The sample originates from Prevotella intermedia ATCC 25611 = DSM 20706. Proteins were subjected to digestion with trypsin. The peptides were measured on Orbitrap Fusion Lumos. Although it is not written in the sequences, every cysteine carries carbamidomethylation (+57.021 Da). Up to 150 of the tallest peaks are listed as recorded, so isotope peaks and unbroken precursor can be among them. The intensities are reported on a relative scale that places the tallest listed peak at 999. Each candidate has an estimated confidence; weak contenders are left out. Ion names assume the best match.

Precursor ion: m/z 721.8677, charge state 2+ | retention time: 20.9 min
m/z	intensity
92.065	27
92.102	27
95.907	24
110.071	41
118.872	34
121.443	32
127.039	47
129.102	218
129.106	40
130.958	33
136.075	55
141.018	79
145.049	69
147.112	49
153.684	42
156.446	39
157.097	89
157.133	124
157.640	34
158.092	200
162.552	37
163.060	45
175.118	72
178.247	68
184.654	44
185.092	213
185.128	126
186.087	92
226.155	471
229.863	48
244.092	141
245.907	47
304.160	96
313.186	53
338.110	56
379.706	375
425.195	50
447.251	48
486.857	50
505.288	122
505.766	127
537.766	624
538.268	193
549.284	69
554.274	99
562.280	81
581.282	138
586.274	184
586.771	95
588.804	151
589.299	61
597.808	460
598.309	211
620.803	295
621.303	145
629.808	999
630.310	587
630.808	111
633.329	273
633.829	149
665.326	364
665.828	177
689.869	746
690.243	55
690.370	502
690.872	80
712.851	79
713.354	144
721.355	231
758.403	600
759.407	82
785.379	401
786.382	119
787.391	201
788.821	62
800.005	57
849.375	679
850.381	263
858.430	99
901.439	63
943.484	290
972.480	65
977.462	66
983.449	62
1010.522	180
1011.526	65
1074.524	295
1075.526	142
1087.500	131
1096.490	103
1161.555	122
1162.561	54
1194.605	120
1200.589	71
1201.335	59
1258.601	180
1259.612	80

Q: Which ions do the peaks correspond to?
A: 629.808 -> y11++; 689.869 -> prec-CH4SO++; 849.375 -> y7+; 537.766 -> y9++; 630.310 -> y11++ iso1; 690.370 -> prec-CH4SO++ iso1; 226.155 -> int. PK; 597.808 -> y11-CH4SO++; 785.379 -> y7-CH4SO+; 665.326 -> y12++; 620.803 -> y11-H2O++; 1074.524 -> y9+; 633.329 -> y12-CH4SO++; 850.381 -> y7+ iso1; 185.092 -> int. PS; 598.309 -> y11-CH4SO++ iso1; 158.092 -> y1-NH3+; 538.268 -> y9++ iso1; 1258.601 -> y11+; 1010.522 -> b10+; 665.828 -> y12++ iso1; 633.829 -> y12-CH4SO++ iso1; 621.303 -> y11-H2O++ iso1; 713.354 -> prec-NH3++; 1075.526 -> y9+ iso1; 581.282 -> y10++; 505.766 -> b10++; 185.128 -> b2+; 157.133 -> a2+; 1161.555 -> y10+; 1194.605 -> y11-CH4SO+; 786.382 -> y7-CH4SO+ iso1; 630.808 -> y11++ iso2; 304.160 -> y2+; 157.097 -> int. PS-CO; 690.872 -> prec-CH4SO++ iso2; 1259.612 -> y11+ iso1; 175.118 -> y1+; 549.284 -> y10-CH4SO++; 977.462 -> y8+; 1011.526 -> b10+ iso1; 1162.561 -> y10+ iso1; 313.186 -> int. SPK; 425.195 -> y7++

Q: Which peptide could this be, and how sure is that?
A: IAPSPKPTM(+15.99)AEER [very high, 99%]

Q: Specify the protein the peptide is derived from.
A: Peptide chain release factor 3 (prfC, A0A2M8TSS5), residues 267 to 279.

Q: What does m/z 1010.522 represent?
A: The peak at m/z 1010.522 is the ion b10+, which here means the first 10 residues (IAPSPKPTMA), charge 1+.

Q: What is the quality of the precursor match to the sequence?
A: -1.8 ppm, based on a calculated m/z of 721.8690.